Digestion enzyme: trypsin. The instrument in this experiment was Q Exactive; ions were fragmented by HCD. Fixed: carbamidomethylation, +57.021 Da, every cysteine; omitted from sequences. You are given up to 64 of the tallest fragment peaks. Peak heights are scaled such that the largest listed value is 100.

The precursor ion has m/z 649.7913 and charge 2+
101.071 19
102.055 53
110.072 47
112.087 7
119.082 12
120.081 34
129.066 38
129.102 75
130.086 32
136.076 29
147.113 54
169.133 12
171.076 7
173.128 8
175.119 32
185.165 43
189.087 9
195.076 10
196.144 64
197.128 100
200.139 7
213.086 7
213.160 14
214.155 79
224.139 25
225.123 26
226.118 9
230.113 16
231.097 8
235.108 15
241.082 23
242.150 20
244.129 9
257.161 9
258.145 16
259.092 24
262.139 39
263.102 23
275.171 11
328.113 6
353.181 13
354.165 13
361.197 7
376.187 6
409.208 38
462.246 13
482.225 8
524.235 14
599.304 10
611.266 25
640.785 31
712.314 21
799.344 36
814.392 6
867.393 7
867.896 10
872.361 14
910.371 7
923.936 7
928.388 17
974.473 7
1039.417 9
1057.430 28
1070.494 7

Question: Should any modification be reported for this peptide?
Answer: Negative.

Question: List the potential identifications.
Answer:
* QIEESTSDFDK (almost certain)

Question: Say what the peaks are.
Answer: 101.071 a1, 102.055 imm E, 120.081 imm F, 129.102 y1-H2O, 130.086 y1-NH3, 147.113 y1, 171.076 internal-ST-H2O, 189.087 internal-ST, 214.155 a2, 224.139 b2-H2O, 225.123 b2-NH3, 231.097 internal-EE-CO, 235.108 internal-DF-CO, 241.082 internal-EE-H2O, 242.150 b2, 244.129 y2-H2O, 259.092 internal-EE, 262.139 y2, 263.102 internal-DF, 353.181 b3-H2O, 354.165 b3-NH3, 409.208 y3, 482.225 b4-H2O, 524.235 y4, 611.266 y5, 640.785 p-H2O(2+), 712.314 y6, 799.344 y7, 872.361 b8-H2O, 910.371 y8-H2O, 928.388 y8, 1039.417 y9-H2O, 1057.430 y9

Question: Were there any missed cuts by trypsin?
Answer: None were missed.

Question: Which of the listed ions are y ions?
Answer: y1, y2, y3, y4, y5, y6, y7, y8 and y9.